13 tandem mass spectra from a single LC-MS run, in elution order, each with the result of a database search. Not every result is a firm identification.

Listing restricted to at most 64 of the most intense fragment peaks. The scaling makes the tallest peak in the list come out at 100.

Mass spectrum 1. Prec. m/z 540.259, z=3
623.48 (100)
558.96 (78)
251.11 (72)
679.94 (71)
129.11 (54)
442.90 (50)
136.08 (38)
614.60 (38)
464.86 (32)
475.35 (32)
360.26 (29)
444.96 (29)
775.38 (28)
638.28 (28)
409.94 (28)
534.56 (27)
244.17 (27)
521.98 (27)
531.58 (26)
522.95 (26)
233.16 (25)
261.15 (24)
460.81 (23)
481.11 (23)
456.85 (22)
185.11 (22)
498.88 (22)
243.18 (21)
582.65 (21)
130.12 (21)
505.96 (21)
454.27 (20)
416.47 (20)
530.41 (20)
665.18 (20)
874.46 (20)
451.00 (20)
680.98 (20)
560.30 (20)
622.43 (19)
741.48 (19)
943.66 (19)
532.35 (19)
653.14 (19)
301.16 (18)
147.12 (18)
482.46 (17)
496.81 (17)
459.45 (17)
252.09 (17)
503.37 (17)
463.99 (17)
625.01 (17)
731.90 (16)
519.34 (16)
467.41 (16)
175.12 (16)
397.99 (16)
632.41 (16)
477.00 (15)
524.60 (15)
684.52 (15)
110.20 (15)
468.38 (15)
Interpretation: EMIEGGKVHYN(deam)GQR 0.98
Modifications: deamidation on N11 | Chemical formula: C68H107N21O23S | Bond coverage: 10 of 13 | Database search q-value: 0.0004
Peak labels: imm(H) at 110.20, imm(Y) at 136.08, y(1) at 175.12, a(2) at 233.16, b(2) at 261.15, y(3) at 360.26, y(4) at 475.35, b(9)-H2O^2+ or b(13)^3+ at 482.46, y(9)^2+ at 530.41, p-H2O^3+ at 534.56, y(10)^2+ at 558.96, b(5) at 560.30, y(11)^2+ at 623.48, y(5) at 638.28, y(12)^2+ at 679.94, y(6) at 775.38, y(7) at 874.46

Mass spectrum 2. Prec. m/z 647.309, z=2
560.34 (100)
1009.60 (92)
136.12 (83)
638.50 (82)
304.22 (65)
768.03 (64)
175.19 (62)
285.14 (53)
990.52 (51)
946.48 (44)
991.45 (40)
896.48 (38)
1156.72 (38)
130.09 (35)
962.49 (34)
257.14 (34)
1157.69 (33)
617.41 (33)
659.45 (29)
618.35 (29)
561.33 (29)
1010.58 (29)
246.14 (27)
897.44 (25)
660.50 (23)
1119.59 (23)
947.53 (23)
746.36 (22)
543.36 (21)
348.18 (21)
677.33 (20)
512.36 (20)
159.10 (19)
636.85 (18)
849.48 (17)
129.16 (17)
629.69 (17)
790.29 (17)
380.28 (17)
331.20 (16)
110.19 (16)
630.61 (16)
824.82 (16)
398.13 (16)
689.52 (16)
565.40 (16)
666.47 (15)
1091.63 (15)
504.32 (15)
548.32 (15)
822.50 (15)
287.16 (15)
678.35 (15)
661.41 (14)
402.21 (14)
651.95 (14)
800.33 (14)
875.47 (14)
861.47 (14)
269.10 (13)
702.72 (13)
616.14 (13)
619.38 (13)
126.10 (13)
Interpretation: (fo)-YRAEELAEER 0.70
Peak labels: imm(Y) at 136.12, y(1) at 175.19, y(2)-NH3 at 287.16, y(2) at 304.22, b(2)-NH3 at 331.20, b(2) at 348.18, b(3)-NH3 at 402.21, y(4) at 504.32, b(4) at 548.32, b(9)^2+ at 560.34, y(5) at 617.41, p-H2O^2+ at 638.50, b(5) at 677.33, y(6) at 746.36, b(6) at 790.29, b(7) at 861.47, y(7) at 875.47, y(8) at 946.48, y(8) M+1 at 947.53, b(8) at 990.52, b(8) M+1 at 991.45, b(9) at 1119.59

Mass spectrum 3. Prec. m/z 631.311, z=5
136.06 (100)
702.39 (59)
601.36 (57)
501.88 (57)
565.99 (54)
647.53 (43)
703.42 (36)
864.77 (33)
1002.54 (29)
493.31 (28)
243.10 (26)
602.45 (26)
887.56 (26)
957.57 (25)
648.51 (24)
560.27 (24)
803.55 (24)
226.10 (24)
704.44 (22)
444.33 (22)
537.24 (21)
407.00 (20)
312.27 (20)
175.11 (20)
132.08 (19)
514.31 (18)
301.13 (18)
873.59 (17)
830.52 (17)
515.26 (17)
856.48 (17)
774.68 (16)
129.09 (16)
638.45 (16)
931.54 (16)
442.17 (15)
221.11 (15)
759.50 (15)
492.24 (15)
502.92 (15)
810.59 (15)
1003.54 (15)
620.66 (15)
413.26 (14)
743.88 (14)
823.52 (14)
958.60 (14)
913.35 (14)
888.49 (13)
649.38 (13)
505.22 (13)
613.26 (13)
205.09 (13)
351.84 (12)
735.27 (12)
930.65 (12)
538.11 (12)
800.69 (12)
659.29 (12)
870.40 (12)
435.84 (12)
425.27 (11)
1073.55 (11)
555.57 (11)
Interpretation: NQQALEMLKPHQEPTLYGAN(deam)GQTSTTHR picked at isotope +1 0.90
Modifications: deamidation on N20 | Chemical formula: C133H211N41O46S | Bond coverage: 16 of 27
Peak labels: imm(Y) at 136.06, y(1) at 175.11, b(2)-NH3 at 226.10, b(2) at 243.10, y(2) at 312.27, y(6)^2+ at 351.84, y(3) at 413.26, b(4) at 442.17, y(8)^2+ at 444.33, y(9)^2+ at 501.88, y(4) at 514.31, b(5)-H2O or y(10)^2+ at 537.24, y(11)^2+ at 565.99, y(5) at 601.36, y(5) M+1 at 602.45, y(12)^2+ at 647.53, y(6) at 702.39, y(7) at 830.52, b(15)-H2O^2+ at 864.77, b(15)^2+ at 873.59, y(8) at 887.56, y(8) M+1 at 888.49, y(17)^2+ at 931.54, y(9) at 1002.54, y(9) M+1 at 1003.54, y(10) at 1073.55

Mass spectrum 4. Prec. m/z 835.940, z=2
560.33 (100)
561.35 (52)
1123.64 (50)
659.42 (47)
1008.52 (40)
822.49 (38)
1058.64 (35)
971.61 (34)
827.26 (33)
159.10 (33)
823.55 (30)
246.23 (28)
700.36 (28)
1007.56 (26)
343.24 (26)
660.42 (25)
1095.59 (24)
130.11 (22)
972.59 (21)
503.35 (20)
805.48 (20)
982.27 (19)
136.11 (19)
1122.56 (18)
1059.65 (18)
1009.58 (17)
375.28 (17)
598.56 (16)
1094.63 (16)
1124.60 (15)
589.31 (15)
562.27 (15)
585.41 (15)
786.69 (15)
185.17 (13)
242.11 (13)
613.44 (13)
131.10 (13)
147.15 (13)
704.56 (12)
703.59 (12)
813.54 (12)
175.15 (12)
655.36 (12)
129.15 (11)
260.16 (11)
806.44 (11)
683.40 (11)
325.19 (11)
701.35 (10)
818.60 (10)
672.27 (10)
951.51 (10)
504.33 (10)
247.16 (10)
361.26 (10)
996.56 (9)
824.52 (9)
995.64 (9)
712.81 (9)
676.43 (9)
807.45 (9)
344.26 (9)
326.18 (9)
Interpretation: VFQTHSPVVDSIS(fo)VK 0.90
Modifications: formylation on S13 | Chemical formula: C75H119N19O24 | Bond coverage: 10 of 14 | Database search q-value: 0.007
Peak labels: y(1)-H2O at 129.15, y(1)-NH3 at 130.11, y(1) at 147.15, y(2) at 246.23, b(2) at 247.16, y(3)-H2O at 343.24, y(3) at 361.26, b(3) at 375.28, a(5) at 585.41, y(11)^2+ at 598.56, b(5) at 613.44, y(6) at 676.43, b(6)-NH3 at 683.40, b(6) at 700.36, b(6) M+1 at 701.35, y(14)^2+ at 786.69, p-H2O^2+ at 827.26, y(9) at 971.61, y(9) M+1 at 972.59, b(9) at 995.64, y(10) at 1058.64, y(10) M+1 at 1059.65

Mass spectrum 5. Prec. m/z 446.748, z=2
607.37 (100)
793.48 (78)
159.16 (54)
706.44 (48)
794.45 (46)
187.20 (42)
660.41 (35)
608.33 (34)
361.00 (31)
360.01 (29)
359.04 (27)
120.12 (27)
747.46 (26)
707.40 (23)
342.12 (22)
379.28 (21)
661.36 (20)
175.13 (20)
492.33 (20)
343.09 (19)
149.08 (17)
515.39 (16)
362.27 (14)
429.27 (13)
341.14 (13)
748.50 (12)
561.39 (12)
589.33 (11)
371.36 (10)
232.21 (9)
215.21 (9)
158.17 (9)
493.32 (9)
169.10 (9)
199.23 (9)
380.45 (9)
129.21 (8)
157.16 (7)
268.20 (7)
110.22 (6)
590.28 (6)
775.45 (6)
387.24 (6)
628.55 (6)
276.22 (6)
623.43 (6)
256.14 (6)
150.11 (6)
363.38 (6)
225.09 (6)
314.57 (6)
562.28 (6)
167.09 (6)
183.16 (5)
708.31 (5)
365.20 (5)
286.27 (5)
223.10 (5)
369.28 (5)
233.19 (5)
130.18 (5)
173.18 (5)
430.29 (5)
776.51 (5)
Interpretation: VSVS(fo)IFGR 0.90
Modifications: formylation on S4 | Chemical formula: C40H65N11O12 | Bond coverage: 7 of 7 | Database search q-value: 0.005
Peak labels: imm(F) at 120.12, y(1)-H2O at 157.16, y(1)-NH3 at 158.17, a(2) at 159.16, b(2)-H2O at 169.10, y(1) at 175.13, b(2) at 187.20, y(2)-NH3 at 215.21, y(2) at 232.21, b(3)-H2O at 268.20, b(3) at 286.27, y(3)-NH3 at 362.27, y(3) at 379.28, y(4) at 492.33, y(5)-H2O at 589.33, y(5) at 607.37, y(5) M+1 at 608.33, y(6) at 706.44, y(6) M+1 at 707.40, y(7)-H2O at 775.45, y(7) at 793.48, y(7) M+1 at 794.45

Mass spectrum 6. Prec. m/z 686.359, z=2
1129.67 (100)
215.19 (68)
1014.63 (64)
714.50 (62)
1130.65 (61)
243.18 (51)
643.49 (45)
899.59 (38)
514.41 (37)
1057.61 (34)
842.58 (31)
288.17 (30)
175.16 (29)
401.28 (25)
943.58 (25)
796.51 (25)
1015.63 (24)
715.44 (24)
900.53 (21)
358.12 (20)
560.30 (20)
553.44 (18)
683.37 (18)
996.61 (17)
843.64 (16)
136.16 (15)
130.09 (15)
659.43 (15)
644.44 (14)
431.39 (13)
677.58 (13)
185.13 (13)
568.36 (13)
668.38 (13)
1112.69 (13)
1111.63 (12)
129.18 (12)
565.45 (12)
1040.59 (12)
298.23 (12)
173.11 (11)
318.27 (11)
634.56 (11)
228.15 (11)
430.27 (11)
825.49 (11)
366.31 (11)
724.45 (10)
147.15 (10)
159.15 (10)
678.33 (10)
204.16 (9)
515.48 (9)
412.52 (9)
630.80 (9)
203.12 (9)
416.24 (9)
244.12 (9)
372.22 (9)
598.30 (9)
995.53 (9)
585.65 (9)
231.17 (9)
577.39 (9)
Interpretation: LEDN(deam)GQAELILR 0.98
Modifications: deamidation on N4 | Chemical formula: C58H98N16O22 | Bond coverage: 10 of 11
Peak labels: y(1) at 175.16, a(2) at 215.19, b(2) at 243.18, y(2) at 288.17, b(3) at 358.12, y(3) at 401.28, y(4) at 514.41, y(4) M+1 at 515.48, y(10)^2+ at 565.45, y(5) at 643.49, y(5) M+1 at 644.44, p-H2O^2+ at 677.58, y(6) at 714.50, y(6) M+1 at 715.44, y(7)-NH3 at 825.49, y(7) at 842.58, y(7) M+1 at 843.64, y(8) at 899.59, y(8) M+1 at 900.53, y(9)-H2O at 996.61, y(9) at 1014.63, y(9) M+1 at 1015.63, y(10)-H2O at 1111.63, y(10) at 1129.67, y(10) M+1 at 1130.65

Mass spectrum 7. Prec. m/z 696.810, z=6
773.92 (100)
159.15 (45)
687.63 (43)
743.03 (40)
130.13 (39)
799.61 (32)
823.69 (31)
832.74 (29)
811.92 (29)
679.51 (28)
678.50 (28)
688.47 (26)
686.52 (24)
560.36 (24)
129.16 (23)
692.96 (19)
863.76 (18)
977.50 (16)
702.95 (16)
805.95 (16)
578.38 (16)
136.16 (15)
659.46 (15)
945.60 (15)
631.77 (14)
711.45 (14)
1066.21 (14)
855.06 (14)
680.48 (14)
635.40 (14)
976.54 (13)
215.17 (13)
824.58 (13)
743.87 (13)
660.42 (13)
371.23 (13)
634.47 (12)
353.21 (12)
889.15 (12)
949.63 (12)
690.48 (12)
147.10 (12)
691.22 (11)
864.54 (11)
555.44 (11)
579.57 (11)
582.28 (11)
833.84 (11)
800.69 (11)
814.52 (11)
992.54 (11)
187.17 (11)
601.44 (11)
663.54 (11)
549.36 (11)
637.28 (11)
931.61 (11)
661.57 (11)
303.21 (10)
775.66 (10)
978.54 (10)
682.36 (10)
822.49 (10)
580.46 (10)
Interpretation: ELTVHHIDHDHTNNPEDGSNWELLCLYCHDHEHSK picked at isotope +1 0.85
Peak labels: y(1)-H2O at 129.16, y(1)-NH3 at 130.13, imm(Y) at 136.16, y(1) at 147.10, imm(W) at 159.15, a(2) at 215.17, y(3)-H2O at 353.21, y(3) at 371.23, y(9)^2+ at 578.38, y(5) at 637.28, y(11)^2+ at 686.52, y(12)^2+ at 743.03, b(13)^2+ at 775.66, y(13)^2+ at 799.61, y(20)^3+ at 805.95, b(8) or b(16)^2+ at 945.60, y(8) at 992.54

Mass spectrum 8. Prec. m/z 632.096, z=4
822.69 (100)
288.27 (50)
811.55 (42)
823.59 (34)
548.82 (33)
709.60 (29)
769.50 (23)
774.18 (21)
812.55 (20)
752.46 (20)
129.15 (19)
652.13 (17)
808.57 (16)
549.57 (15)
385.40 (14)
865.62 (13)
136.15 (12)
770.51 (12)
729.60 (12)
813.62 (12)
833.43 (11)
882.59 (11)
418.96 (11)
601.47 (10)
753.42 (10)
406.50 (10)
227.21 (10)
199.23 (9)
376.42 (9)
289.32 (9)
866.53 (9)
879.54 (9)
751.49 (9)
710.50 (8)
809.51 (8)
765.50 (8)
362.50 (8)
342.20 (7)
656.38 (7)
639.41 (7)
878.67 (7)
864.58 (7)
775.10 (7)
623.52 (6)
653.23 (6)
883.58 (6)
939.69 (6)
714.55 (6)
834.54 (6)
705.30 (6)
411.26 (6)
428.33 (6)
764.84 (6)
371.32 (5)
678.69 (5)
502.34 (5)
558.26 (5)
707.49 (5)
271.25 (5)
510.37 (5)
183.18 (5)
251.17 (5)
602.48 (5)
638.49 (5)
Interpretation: QGNKVELLPEN(deam)SEFKPIVVDLR 0.95
Modifications: deamidation on N11 | Chemical formula: C113H185N29O36 | Bond coverage: 13 of 21 | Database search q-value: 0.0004
Peak labels: y(2)-NH3 at 271.25, y(2) at 288.27, b(7)^2+ at 385.40, y(7)^2+ at 406.50, b(4)-NH3 at 411.26, b(4) at 428.33, y(4) at 502.34, b(5)-NH3 at 510.37, y(14)^3+ at 548.82, y(5) at 601.47, y(5) M+1 at 602.48, b(6)-NH3 at 639.41, y(11)^2+ at 652.13, b(6) at 656.38, y(12)^2+ at 709.60, y(6) at 714.55, b(7)-H2O at 751.49, b(7)-NH3 at 752.46, b(7)-NH3 M+1 at 753.42, b(7) at 769.50, b(7) M+1 at 770.51, y(13)^2+ at 774.18, y(7) at 811.55, y(7) M+1 at 812.55, y(14)^2+ at 822.69, b(8)-H2O at 864.58, b(8)-NH3 at 865.62, b(8)-NH3 M+1 at 866.53, b(8) at 882.59, b(8) M+1 at 883.58, y(8) at 939.69

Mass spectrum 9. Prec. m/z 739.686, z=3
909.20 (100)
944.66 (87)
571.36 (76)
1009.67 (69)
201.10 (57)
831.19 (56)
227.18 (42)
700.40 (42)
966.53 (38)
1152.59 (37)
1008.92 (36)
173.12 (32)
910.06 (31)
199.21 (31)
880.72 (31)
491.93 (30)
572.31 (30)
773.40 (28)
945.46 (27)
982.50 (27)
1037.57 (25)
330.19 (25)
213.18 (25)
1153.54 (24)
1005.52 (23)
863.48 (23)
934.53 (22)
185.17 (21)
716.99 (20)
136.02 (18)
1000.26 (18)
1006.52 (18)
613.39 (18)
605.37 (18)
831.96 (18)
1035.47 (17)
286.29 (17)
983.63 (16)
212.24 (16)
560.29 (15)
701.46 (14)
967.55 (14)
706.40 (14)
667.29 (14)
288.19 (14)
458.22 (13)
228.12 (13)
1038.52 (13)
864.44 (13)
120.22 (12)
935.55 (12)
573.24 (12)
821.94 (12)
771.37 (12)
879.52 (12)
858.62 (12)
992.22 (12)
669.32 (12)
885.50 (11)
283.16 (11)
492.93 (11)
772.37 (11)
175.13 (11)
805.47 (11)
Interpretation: AEEAGVDLVEISPNAEPPVCR and a sodium ion in place of a proton (+21.982 Da), position not fixed by the fragments 0.40
Peak labels: a(2) at 173.12, y(1) at 175.13, b(2) at 201.10, y(5)^2+ at 286.29, b(3) at 330.19, b(5) at 458.22, y(9)^2+ at 491.93, y(5) at 571.36, y(5) M+1 at 572.31, y(12)^2+ or b(13)^2+ at 667.29, y(6) at 700.40, y(6) M+1 at 701.46, y(13)^2+ at 716.99, y(7) at 771.37, y(14)^2+ at 773.40, y(15)-H2O^2+ at 821.94, y(15)^2+ at 831.19, b(17)-H2O^2+ at 863.48, y(16)^2+ at 880.72, y(8) at 885.50, y(17)^2+ at 909.20, y(18)^2+ at 944.66, y(9) at 982.50, y(9) M+1 at 983.63, y(19)^2+ at 1008.92, b(10) at 1035.47

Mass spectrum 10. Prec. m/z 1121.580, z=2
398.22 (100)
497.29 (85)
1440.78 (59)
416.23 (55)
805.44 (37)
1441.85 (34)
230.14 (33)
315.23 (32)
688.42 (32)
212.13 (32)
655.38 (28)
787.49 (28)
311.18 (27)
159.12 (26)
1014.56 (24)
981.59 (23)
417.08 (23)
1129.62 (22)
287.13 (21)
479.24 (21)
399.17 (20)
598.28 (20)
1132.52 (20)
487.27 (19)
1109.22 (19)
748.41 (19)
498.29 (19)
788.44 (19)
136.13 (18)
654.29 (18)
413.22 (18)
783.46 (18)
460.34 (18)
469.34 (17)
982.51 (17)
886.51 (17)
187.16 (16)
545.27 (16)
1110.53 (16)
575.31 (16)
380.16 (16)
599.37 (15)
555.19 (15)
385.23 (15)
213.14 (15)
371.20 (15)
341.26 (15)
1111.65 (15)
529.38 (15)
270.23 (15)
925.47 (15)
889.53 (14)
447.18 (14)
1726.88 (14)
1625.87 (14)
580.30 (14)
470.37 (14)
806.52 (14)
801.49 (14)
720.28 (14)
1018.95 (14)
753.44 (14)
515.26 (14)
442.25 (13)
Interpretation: SVQTVTGQPDVDQVVLDEAIK picked at isotope +1 0.90
Modifications: none | Chemical formula: C96H161N25O36 | Bond coverage: 13 of 20
Peak labels: a(2) at 159.12, b(2) at 187.16, a(3) at 287.13, b(3) at 315.23, b(4)-H2O at 398.22, b(4) at 416.23, y(4)-H2O at 442.25, y(4) at 460.34, a(5) at 487.27, b(5)-H2O at 497.29, b(5) at 515.26, y(5) at 575.31, b(6)-H2O at 598.28, b(7)-H2O at 655.38, y(6) at 688.42, b(8)-H2O at 783.46, y(7) at 787.49, b(8) at 801.49, y(8) at 886.51, y(9) at 1014.56, y(10) at 1129.62, y(13) at 1440.78, y(13) M+1 at 1441.85, y(15) at 1625.87, y(16) at 1726.88

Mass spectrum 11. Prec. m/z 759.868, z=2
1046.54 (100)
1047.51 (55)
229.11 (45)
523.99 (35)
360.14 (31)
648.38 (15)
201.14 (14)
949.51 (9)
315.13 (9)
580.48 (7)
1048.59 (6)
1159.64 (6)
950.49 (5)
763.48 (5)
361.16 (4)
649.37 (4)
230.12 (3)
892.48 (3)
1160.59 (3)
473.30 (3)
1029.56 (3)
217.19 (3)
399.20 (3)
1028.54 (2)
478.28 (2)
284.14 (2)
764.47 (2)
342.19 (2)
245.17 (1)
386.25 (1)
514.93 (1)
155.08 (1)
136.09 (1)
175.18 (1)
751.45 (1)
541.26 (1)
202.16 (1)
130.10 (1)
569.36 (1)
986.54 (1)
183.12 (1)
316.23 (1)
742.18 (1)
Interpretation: DLMLPGEDGLSICR 0.90
Peak labels: y(1) at 175.18, a(2) at 201.14, b(2) at 229.11, b(3)-H2O at 342.19, b(3) at 360.14, b(3) M+1 at 361.16, b(4) at 473.30, y(4) at 478.28, y(10)^2+ at 523.99, y(11)^2+ at 580.48, y(6) at 648.38, y(6) M+1 at 649.37, y(7) at 763.48, y(7) M+1 at 764.47, y(8) at 892.48, y(9) at 949.51, y(9) M+1 at 950.49, y(10)-H2O at 1028.54, y(10)-NH3 at 1029.56, y(10) at 1046.54, y(10) M+1 at 1047.51, y(11) at 1159.64, y(11) M+1 at 1160.59

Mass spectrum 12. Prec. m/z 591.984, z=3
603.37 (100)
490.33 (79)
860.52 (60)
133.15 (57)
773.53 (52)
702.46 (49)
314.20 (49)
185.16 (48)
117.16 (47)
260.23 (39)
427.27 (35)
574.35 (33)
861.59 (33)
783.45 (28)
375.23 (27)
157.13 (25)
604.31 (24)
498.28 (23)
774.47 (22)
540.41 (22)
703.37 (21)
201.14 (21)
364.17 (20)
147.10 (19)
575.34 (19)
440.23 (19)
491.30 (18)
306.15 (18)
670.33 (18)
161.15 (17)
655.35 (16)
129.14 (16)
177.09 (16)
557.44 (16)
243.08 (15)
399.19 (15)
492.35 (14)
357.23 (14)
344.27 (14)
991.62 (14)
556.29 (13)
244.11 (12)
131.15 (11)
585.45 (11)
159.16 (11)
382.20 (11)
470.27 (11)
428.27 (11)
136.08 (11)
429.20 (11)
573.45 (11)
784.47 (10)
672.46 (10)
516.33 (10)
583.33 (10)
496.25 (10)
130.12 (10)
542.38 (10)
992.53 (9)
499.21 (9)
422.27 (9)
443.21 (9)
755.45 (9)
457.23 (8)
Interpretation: LAEILDQMSAVLN(deam)DLK 0.99
Modifications: deamidation on N13 | Chemical formula: C77H132N18O27S | Bond coverage: 14 of 15 | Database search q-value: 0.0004
Peak labels: y(1)-H2O at 129.14, y(1) at 147.10, a(2) at 157.13, b(2) at 185.16, y(2) at 260.23, b(3) at 314.20, y(3)-H2O at 357.23, y(3) at 375.23, b(4) at 427.27, b(4) M+1 at 428.27, y(4) at 490.33, y(4) M+1 at 491.30, y(9)^2+ at 496.25, b(5) at 540.41, y(5) at 603.37, y(5) M+1 at 604.31, b(6) at 655.35, y(6) at 702.46, y(6) M+1 at 703.37, y(7)-H2O or a(7) at 755.45, y(7) at 773.53, y(7) M+1 at 774.47, b(7) at 783.45, b(7) M+1 at 784.47, y(8) at 860.52, y(8) M+1 at 861.59, y(9) at 991.62, y(9) M+1 at 992.53

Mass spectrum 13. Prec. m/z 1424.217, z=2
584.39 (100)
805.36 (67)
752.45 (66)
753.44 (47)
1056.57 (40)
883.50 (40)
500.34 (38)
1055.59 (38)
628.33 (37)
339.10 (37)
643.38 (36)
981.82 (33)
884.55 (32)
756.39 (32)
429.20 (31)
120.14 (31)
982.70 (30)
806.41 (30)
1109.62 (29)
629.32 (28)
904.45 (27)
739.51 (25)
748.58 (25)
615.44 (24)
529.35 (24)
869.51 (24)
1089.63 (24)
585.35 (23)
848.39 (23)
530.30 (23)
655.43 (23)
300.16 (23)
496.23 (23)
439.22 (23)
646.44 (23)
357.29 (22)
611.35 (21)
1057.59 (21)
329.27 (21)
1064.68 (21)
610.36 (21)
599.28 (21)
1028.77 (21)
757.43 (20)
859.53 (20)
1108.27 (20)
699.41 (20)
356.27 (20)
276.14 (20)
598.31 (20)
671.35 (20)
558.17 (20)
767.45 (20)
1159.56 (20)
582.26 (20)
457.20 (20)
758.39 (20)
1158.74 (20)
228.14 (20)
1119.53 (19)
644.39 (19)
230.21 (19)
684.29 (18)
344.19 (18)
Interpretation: EGLFQAAEGGTLFLDEIGDMPAPLQVK picked at isotope +1 0.90
Modifications: none | Chemical formula: C128H200N30O41S | Bond coverage: 7 of 26 | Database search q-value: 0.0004
Peak labels: imm(F) at 120.14, y(2)-H2O at 228.14, b(3) at 300.16, y(3)-H2O at 356.27, y(3)-NH3 at 357.29, b(4)-H2O at 429.20, b(5)-NH3 at 558.17, y(5) at 584.39, y(5) M+1 at 585.35, b(6)-H2O at 628.33, b(6) at 646.44, y(6) at 655.43, b(7)-H2O at 699.41, y(7) at 752.45, y(8) at 883.50, y(10) at 1055.59

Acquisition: The digestion used trypsin. The spectra come from Orbitrap Fusion, and fragmentation was by HCD. Expect fragment mass errors of up to 0.5 m/z.